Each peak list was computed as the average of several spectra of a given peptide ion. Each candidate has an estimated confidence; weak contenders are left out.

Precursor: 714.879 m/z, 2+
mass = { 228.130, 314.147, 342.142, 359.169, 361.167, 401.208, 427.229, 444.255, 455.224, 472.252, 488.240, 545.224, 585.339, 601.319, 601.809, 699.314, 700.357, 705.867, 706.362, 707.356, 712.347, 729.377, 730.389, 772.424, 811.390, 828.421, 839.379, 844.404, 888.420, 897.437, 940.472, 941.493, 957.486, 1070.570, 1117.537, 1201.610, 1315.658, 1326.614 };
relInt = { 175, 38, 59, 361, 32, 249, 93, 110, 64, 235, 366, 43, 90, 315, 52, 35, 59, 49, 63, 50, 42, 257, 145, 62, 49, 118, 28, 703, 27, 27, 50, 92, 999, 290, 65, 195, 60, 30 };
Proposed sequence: INMILDQLSPER, probability 99%
Modified residues: none | Chemical formula: C61H105N17O20S | Calculated mass: 1427.7442 Da | Matched intensity: 90% | Backbone bonds with an ion: 9 of 11
Peaks accounted for: {"957.49": "y8", "844.40": "y7", "488.24": "y4", "359.17": "b3", "601.32": "y5", "1070.57": "y9", "729.38": "y6", "401.21": "y3", "472.25": "b4", "1201.61": "y10", "228.13": "b2", "730.39": "y6 M+1", "828.42": "b7", "444.26": "a4", "941.49": "b8", "585.34": "b5", "455.22": "b4-NH3", "706.36": "precursor-NH3 2+", "1315.66": "y11", "342.14": "b3-NH3", "700.36": "b6", "940.47": "y8-NH3", "811.39": "b7-NH3", "705.87": "precursor-H2O 2+", "712.35": "y6-NH3"}

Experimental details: Sample source (organism): Zea mays. MS2 fragmentation method: CID.